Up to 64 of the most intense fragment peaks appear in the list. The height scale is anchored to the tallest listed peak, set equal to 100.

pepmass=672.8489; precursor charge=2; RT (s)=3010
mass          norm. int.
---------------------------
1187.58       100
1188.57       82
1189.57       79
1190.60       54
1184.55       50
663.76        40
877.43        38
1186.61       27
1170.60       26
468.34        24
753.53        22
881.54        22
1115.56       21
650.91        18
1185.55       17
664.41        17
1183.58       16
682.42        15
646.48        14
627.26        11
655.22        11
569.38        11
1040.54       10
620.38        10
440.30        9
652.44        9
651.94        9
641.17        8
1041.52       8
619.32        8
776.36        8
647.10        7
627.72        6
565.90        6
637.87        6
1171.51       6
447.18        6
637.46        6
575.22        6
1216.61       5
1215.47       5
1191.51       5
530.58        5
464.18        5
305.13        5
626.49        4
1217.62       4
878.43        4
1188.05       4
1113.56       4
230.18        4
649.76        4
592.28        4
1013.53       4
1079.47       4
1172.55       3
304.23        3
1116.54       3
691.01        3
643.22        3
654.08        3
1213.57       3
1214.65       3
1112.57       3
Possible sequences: {"[TMTpro]-YTLAQC[Carbamidomethyl]ER": "near certain, 99%"}
Molecular formula: C51[13C]7H94N14[15N]2O18S
Calculated mass: 1343.6828 Da
Precursor mass error: +0.3 ppm
Matched intensity: 26%
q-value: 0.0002
Precursor neutral mass: 1343.683 Da
Peak labels:
ion	m/z
y2	304.23
a1	440.30
y3-NH3	447.18
y3	464.18
b1	468.34
b2	569.38
y4-NH3	575.22
y4	592.28
parent-H2O(2+)	663.76
b3	682.42
b4	753.53
y6	776.36
y7	877.43
y7 isotope	878.43
b5	881.54
b7	1170.60
b7 isotope	1171.51

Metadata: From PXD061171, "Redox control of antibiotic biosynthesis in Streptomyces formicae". The sample originates from Streptomyces formicae. The sample: material: whole-cell biomass; medium: SFM agar; time: 5 days growth. For digestion, trypsin was used. Acquisition details: instrument Orbitrap Eclipse, fragmentation CID. Fragment masses are of low resolution, good to about 0.5 m/z.